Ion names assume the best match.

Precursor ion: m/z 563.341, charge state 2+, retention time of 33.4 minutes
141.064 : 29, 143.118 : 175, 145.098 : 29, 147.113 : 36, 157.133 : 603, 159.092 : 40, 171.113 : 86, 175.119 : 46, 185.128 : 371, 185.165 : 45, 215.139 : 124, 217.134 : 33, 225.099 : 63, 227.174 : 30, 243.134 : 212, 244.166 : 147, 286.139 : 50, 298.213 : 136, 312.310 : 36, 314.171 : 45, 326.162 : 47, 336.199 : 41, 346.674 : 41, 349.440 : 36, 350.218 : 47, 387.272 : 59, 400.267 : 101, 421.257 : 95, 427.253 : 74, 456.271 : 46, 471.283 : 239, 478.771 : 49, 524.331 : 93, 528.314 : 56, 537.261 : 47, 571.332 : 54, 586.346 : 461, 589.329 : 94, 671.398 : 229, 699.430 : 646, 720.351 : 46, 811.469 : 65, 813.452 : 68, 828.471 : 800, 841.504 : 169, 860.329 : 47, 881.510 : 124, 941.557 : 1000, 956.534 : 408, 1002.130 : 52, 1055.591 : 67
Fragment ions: 147.11 -> y1 | 157.13 -> a2 | 159.09 -> immonium W | 185.13 -> b2 | 215.14 -> internal LE-CO | 227.17 -> internal IL | 243.13 -> internal LE | 244.17 -> y2 | 298.21 -> b3 | 350.22 -> y5^2+ | 400.27 -> y3 | 427.25 -> b4 | 456.27 -> internal LWR | 471.28 -> y7^2+ | 586.35 -> y4 | 699.43 -> y5 | 828.47 -> y6 | 941.56 -> y7
Best match: AILELWRPK 0.99
Calculated monoisotopic mass: 1124.6706 Da
Backbone bonds with an ion: 7 of 8
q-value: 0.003

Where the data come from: Sample species: Arabidopsis thaliana. Experimental condition: strain: PSB-D; material: cell suspension culture. The sample was digested using trypsin. MS used: Q Exactive.